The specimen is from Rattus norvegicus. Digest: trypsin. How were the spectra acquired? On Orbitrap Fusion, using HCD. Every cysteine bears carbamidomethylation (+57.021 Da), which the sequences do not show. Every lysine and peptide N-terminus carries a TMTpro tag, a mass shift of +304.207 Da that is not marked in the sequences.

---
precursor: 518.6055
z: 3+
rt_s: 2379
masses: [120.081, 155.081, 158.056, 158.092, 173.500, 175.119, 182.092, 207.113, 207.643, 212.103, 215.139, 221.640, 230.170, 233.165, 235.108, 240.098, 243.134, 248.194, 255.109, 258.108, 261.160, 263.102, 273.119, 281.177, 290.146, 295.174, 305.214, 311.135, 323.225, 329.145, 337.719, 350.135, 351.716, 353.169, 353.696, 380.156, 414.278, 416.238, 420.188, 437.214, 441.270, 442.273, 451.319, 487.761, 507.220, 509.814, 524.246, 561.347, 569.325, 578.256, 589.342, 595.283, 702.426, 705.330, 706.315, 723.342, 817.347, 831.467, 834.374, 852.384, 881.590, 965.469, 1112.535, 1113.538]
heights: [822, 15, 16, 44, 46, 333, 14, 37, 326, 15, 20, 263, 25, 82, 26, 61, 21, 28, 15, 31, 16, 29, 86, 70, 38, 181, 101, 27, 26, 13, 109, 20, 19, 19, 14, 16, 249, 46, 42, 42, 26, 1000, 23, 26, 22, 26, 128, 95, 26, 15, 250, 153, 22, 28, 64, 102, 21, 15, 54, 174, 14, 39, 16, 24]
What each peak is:
120.081,imm F
158.092,y1-NH3
175.119,y1
207.113,internal SF-CO
215.139,internal IE-CO
221.640,b1²⁺
233.165,internal FI-CO
235.108,internal SF
240.098,internal EQ-H2O
243.134,internal IE
258.108,internal EQ
261.160,internal FI
263.102,internal FD
273.119,y2-NH3
290.146,y2
295.174,b2²⁺
305.214,cleaved tag
311.135,internal EQA-H2O
329.145,internal EQA
350.135,internal SFD
351.716,b3²⁺
353.169,y6-H2O²⁺
414.278,a1
416.238,b4²⁺
420.188,y3-NH3
437.214,y3
442.273,b1
507.220,y4-NH3
524.246,y4
561.347,a2
578.256,y5-NH3
589.342,b2
595.283,y5
702.426,b3
705.330,y6-H2O
706.315,y6-NH3
723.342,y6
831.467,b4
834.374,y7-H2O
852.384,y7
965.469,y8
1112.535,y9
Leading candidate: HFIEQASFDR (99%)
Error: -0.8 ppm
Bond coverage: 9 of 9
Protein: NACHT and WD repeat domain containing 2 (Nwd2, A0A0G2JZT1)
Location: 811-820
Neutral mass: 1552.795 Da
Residues the ladder does not order: none